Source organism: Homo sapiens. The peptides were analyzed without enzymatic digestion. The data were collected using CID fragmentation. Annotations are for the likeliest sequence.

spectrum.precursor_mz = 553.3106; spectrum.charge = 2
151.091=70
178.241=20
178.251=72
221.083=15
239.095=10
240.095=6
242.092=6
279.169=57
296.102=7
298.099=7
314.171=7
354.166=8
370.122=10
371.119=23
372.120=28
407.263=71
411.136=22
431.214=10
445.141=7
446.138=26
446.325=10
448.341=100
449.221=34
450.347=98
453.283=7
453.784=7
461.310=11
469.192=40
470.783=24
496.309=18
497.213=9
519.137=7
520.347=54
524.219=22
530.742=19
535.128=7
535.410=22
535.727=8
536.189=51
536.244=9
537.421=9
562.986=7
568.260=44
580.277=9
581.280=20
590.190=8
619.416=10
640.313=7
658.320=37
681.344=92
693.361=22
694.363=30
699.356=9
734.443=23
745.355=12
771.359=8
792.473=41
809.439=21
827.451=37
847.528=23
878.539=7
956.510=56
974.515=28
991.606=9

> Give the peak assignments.
279.169	y2
407.263	y3
520.347	y4
619.416	y5
734.443	y6
847.528	y7
699.356	b6
827.451	b7
974.515	b8
354.166	b3-H2O
469.192	b4-H2O
568.260	b5-H2O
681.344	b6-H2O
809.439	b7-H2O
956.510	b8-H2O

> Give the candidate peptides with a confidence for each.
EELDVLKFL [0.99]

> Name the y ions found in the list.
y2, y3, y4, y5, y6 and y7.

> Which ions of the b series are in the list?
b6, b7 and b8.

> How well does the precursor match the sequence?
Calculated m/z 553.3106 implies an error of 0.0 ppm.